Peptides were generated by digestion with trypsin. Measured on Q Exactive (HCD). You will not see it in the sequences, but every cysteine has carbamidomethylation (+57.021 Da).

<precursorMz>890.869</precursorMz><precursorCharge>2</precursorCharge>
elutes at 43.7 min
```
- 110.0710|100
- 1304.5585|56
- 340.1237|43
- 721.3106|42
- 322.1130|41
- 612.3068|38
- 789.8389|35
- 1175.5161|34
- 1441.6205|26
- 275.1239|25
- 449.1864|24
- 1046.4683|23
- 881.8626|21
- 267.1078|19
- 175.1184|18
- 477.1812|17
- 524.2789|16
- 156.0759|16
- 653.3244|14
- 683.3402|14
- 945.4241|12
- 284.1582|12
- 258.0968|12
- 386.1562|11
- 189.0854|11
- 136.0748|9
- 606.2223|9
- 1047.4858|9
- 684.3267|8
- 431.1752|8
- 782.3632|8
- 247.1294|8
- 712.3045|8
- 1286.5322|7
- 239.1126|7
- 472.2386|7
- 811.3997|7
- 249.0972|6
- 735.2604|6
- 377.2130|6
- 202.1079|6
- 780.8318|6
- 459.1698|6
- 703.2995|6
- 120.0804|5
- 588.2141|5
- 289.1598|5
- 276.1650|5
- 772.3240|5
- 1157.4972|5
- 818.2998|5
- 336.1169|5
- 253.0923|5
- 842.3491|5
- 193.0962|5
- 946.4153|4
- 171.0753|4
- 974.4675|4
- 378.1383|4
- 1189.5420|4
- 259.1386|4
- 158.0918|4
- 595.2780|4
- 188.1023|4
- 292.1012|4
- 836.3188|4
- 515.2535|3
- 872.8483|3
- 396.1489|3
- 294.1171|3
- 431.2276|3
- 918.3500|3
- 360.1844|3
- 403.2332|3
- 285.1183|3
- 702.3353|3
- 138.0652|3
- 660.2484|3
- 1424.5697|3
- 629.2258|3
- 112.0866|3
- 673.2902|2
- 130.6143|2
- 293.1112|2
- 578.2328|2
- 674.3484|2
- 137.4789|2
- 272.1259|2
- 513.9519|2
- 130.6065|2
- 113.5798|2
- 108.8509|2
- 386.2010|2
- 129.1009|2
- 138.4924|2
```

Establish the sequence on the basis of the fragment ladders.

A precursor at m/z 890.869 with charge 2+ means a neutral mass of 1779.723 Da.

Starting from water plus a proton (19.018), the y series reads from the C-terminus:
y1 175.1184: +156.1006 = R
y2 276.1650: +101.0466 = T
y3 377.2130: +101.0480 = T
y4 524.2789: +147.0659 = F
y5 653.3244: +129.0455 = E
y6 782.3632: +129.0388 = E
y7 945.4241: +163.0609 = Y
y8 1046.4683: +101.0442 = T
y9 1175.5161: +129.0478 = E
y10 1304.5585: +129.0424 = E
y11 1441.6205: +137.0620 = H
Spacing between the final y ion and MH+: 339.11 = unidentified residues

Series: b; read from: N-terminus; start: a proton (1.007):
b ion 340.1237: +339.1164 = unidentified residues
b ion 477.1812: +137.0575 = H
b ion 606.2223: +129.0411 = E
b ion 735.2604: +129.0381 = E
b ion 836.3188: +101.0584 = T

Reading, N- to C-terminus: <339.1164>HEETYEEFTTR (unresolved stretches are given as masses).

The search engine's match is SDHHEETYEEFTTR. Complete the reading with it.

Gap 339.1164 -> SDH (339.118)
The peptide's calculated mass is 1779.734 Da.

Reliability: 99%
Assignments: 110.07 imm H, 112.09 imm R-17, 120.08 imm F, 136.07 imm Y, 158.09 y(1)-17, 175.12 y(1), 239.11 internal-HE-28, 247.13 internal-HH-28, 249.10 internal-HE-18, 253.09 internal-DH, 259.14 y(2)-17, 267.11 internal-HE, 275.12 internal-HH, 276.17 y(2), 293.11 internal-YE, 322.11 b(3)-18, 340.12 b(3), 360.18 y(3)-17, 377.21 y(3), 378.14 internal-HEE-18, 396.15 internal-HEE, 449.19 a(4), 459.17 b(4)-18, 477.18 b(4), 524.28 y(4), 578.23 a(5), 588.21 b(5)-18, 606.22 b(5), 629.23 b(10)^2+, 653.32 y(5), 712.30 y(11)-18^2+, 721.31 y(11)^2+, 735.26 b(6), 780.83 y(12)-18^2+, 782.36 y(6), 789.84 y(12)^2+, 818.30 b(7)-18, 836.32 b(7), 881.86 p-18^2+, 945.42 y(7), 1046.47 y(8), 1157.50 y(9)-18, 1175.52 y(9), 1286.53 y(10)-18, 1304.56 y(10), 1441.62 y(11)